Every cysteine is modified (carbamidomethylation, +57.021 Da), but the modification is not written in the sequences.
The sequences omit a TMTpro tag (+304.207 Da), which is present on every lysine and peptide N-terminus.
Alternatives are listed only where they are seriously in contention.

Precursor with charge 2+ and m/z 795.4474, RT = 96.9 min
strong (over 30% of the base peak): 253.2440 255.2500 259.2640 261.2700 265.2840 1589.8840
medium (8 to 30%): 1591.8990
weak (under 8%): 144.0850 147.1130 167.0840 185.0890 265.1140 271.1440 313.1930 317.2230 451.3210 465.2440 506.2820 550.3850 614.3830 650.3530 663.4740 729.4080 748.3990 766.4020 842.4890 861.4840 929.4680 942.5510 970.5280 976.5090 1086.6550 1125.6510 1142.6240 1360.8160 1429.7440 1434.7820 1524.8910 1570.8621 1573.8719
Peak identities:
y(1) +K: 451.3210
y(2) +Y: 614.3830
y(3) +D: 729.4080
y(4) +L: 842.4890
y(7) +PSV: 1125.6510
b(1) +C: 465.2440
b(4) +PSV: 748.3990
b(5) +L: 861.4840
b(6) +D: 976.5090
y(6)-NH3^2+: 506.2820
prec: 1589.8840
Possible sequences:
1. CPSVLDYK - favoured, 80%

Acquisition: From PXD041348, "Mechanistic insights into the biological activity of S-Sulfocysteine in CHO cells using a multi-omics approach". Species of origin: Cricetulus griseus. Recorded for this sample: run type: fraction series; strain: CHO-K1 GS; material: cells; extract: tryptic peptides, high pH reversed-phase fraction; fraction: fraction 3. The peptides result from digestion with trypsin. Instrument: timsTOF Pro.